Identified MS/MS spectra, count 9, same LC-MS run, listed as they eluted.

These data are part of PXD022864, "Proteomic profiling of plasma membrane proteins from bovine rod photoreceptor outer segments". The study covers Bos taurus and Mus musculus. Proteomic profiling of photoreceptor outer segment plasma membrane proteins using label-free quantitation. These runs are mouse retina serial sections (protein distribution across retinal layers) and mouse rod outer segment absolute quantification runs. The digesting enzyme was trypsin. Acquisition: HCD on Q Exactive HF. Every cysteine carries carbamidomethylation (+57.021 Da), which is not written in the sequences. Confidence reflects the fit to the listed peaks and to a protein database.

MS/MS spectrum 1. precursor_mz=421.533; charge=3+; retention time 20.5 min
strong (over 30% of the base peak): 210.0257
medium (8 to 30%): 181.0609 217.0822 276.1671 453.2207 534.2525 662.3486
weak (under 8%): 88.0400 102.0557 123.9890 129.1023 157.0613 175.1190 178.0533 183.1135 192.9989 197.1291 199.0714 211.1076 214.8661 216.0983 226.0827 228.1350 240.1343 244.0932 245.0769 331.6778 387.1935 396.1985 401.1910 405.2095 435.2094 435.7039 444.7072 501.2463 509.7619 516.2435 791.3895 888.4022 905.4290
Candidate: DELNEKEETR
Assignment confidence: very high
Modifications: none
Order not fixed by the main ion series: D1-E2
Fragment assignments:
88.0400	a1
102.0557	imm. E
175.1190	y1
216.0983	int(NE-CO)
217.0822	a2
226.0827	int(NE-H2O)
228.1350	int(LN)
244.0932	int(NE)
245.0769	b2
276.1671	y2
331.6778	y5 2+
396.1985	y6 2+
405.2095	y3
444.7072	y7-NH3 2+
453.2207	y7 2+
501.2463	y8-NH3 2+
509.7619	y8 2+
516.2435	y4-H2O
534.2525	y4
662.3486	y5
791.3895	y6
888.4022	y7-NH3
905.4290	y7

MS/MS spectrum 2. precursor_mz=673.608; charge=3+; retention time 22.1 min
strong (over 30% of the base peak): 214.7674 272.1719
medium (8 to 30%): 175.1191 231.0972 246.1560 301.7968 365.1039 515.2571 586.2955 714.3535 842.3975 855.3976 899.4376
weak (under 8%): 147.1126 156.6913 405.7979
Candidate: EEGGCGQDEGTGGAQAQDPR
Assignment confidence: high
Modifications: only the fixed ones
Order not fixed by the main ion series: E1-T11, G12-A14, Q17-D18
Fragment assignments:
175.1191	y1
231.0972	a2
272.1719	y2
515.2571	y4
586.2955	y5
714.3535	y6
899.4376	y9

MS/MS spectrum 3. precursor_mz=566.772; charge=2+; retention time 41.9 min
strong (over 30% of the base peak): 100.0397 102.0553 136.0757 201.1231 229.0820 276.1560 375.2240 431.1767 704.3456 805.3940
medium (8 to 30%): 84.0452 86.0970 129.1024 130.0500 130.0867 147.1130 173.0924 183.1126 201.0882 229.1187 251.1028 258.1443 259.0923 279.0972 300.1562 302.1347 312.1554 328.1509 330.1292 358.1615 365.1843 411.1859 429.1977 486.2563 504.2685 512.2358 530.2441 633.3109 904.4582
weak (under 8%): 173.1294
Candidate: (+42.01)-GEVTAEEVEK
Assignment confidence: very high
Modifications: acetylation on the N-terminus
Order not fixed by the main ion series: none
Fragment assignments:
84.0452	imm. E-H2O
100.0397	b1
102.0553	imm. E
129.1024	y1-H2O
130.0867	y1-NH3
147.1130	y1
173.0924	int(TA)
173.1294	int(VT-CO)
183.1126	int(VT-H2O)
201.0882	a2
201.1231	int(VT)
229.0820	b2
229.1187	int(EV)
258.1443	y2-H2O
259.0923	int(EE)
276.1560	y2
300.1562	a3
302.1347	int(TAE)
328.1509	b3
330.1292	int(AEE)
358.1615	int(EEV)
375.2240	y3
411.1859	b4-H2O
429.1977	b4
431.1767	int(TAEE)
486.2563	y4-H2O
504.2685	y4
633.3109	y5
704.3456	y6
805.3940	y7
904.4582	y8

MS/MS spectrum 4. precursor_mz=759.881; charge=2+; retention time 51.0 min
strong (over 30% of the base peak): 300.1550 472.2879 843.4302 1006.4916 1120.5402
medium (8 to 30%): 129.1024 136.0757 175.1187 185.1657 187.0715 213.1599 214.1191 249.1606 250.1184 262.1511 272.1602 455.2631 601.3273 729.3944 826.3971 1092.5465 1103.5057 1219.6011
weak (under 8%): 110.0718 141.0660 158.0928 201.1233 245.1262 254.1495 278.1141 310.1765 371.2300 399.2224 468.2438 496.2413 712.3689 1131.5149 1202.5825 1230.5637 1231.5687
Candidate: ADIVNYNQEPLSR
Assignment confidence: very high
Modifications: none
Order not fixed by the main ion series: A1-D2, P10-L11
Fragment assignments:
136.0757	imm. Y
158.0928	y1-NH3
175.1187	y1
185.1657	int(IV-CO)
187.0715	b2
201.1233	int(LS)
213.1599	int(IV)
214.1191	int(VN)
245.1262	y2-NH3
250.1184	int(NY-CO)
262.1511	y2
272.1602	a3
278.1141	int(NY)
300.1550	b3
371.2300	a4
399.2224	b4
455.2631	y4-NH3
468.2438	int(QEPL)
472.2879	y4
496.2413	b5-NH3
601.3273	y5
712.3689	y6-NH3
729.3944	y6
826.3971	y7-NH3
843.4302	y7
1006.4916	y8
1103.5057	y9-NH3
1120.5402	y9
1202.5825	y10-NH3
1219.6011	y10

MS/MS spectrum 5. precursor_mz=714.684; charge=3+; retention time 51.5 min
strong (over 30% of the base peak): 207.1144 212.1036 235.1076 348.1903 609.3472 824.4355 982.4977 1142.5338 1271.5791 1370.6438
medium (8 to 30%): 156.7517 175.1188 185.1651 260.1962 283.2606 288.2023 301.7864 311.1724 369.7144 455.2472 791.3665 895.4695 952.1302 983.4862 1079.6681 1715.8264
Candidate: YAIVNPNVECSASQPSHLR
Assignment confidence: very high
Modifications: only the fixed ones
Order not fixed by the main ion series: Y1-A2, V4-N5, P6-N7, S13-Q14, P15-H17
Fragment assignments:
175.1188	y1
207.1144	a2
212.1036	int(NP)
235.1076	b2
288.2023	y2
311.1724	int(VNP)
348.1903	b3
609.3472	y5
791.3665	y14 2+
824.4355	y7
895.4695	y8
982.4977	y9
983.4862	b9-NH3
1142.5338	y10
1271.5791	y11
1370.6438	y12

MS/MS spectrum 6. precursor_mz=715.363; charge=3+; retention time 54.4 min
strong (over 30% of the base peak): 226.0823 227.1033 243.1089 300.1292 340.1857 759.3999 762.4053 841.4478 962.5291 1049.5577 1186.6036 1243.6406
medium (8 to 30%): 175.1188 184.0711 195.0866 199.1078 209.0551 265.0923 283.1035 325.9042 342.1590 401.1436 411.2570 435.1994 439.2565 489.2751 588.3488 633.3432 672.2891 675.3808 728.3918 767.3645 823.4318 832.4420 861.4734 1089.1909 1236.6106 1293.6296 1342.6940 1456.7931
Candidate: NQGYPELVGHSTVSSVSQVR
Assignment confidence: very high
Modifications: none
Order not fixed by the main ion series: N1-Q2, P5-E6, S17-V19
Fragment assignments:
175.1188	y1
195.0866	int(GH)
199.1078	int(PE-CO)
226.0823	b2-NH3
227.1033	int(PE)
243.1089	b2
283.1035	b3-NH3
300.1292	b3
340.1857	int(PEL)
439.2565	int(PELV)
489.2751	y4
588.3488	y5
675.3808	y6
728.3918	y14 2+
762.4053	y7
832.4420	y16-H2O 2+
841.4478	y16 2+
861.4734	y8
962.5291	y9
1049.5577	y10
1186.6036	y11
1243.6406	y12
1342.6940	y13

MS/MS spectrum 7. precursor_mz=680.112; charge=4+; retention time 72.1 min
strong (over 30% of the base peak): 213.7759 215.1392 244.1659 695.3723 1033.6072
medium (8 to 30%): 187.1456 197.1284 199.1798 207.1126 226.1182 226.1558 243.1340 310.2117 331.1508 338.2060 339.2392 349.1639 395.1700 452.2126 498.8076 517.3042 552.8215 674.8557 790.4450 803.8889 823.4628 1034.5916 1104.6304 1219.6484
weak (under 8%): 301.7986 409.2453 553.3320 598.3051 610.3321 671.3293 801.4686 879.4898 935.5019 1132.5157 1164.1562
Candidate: EIIAQDKVEETLEDAPLKPPQEPK
Assignment confidence: high
Modifications: none
Order not fixed by the main ion series: E1-I2, I3-L12, P16-L17, P19-E22, P23-K24
Fragment assignments:
215.1392	a2
226.1182	int(PQ)
226.1558	y2-H2O
243.1340	b2
244.1659	y2
338.2060	b3-H2O
339.2392	int(PLK)
409.2453	b4-H2O
452.2126	int(PPQE)
517.3042	y9 2+
552.8215	y10 2+
610.3321	y11 2+
674.8557	y12 2+
695.3723	y6
823.4628	y7
879.4898	b8-H2O
1033.6072	y9
1104.6304	y10
1219.6484	y11

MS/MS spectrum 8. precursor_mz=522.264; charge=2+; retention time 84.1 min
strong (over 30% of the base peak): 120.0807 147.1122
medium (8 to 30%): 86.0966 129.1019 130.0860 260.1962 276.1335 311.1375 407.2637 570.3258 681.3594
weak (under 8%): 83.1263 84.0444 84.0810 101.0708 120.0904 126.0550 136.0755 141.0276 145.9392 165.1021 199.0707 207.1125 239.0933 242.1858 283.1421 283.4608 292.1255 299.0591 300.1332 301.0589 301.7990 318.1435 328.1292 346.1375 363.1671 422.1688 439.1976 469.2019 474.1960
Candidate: (-17.03)-QSFQYFLK
Assignment confidence: very high
Modifications: cyclisation to pyroglutamate on the N-terminus
Order not fixed by the main ion series: Q1-S2
Fragment assignments:
84.0444	a1
84.0810	imm. K-NH3
86.0966	imm. L/I
101.0708	imm. Q
120.0807	imm. F
129.1019	y1-H2O
130.0860	y1-NH3
136.0755	imm. Y
147.1122	y1
199.0707	b2
242.1858	y2-H2O
260.1962	y2
276.1335	int(FQ)
283.1421	int(YF-CO)
292.1255	int(QY)
311.1375	int(YF)
318.1435	a3
328.1292	b3-H2O
346.1375	b3
363.1671	int(SFQ)
407.2637	y3
439.1976	int(FQY)
474.1960	b4
570.3258	y4
681.3594	y5-NH3

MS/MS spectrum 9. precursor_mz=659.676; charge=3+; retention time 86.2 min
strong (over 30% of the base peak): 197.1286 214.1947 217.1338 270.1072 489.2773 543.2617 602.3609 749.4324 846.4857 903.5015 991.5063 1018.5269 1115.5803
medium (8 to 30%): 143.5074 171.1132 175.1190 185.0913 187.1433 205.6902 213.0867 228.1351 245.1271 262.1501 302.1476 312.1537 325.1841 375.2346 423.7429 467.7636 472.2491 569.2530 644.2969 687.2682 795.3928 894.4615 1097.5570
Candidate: LGTASMLTSPDGPFINLSR
Assignment confidence: very high
Modifications: none
Order not fixed by the main ion series: L1-G2, T3-S9
Fragment assignments:
171.1132	b2
175.1190	y1
185.0913	int(SP)
213.0867	int(PD)
228.1351	int(IN)
245.1271	y2-NH3
262.1501	y2
270.1072	int(PDG)
302.1476	int(GPF)
325.1841	b4-H2O
375.2346	y3
423.7429	y7 2+
472.2491	y4-NH3
489.2773	y4
543.2617	b6-H2O
602.3609	y5
749.4324	y6
846.4857	y7
903.5015	y8
1018.5269	y9
1097.5570	y10-H2O
1115.5803	y10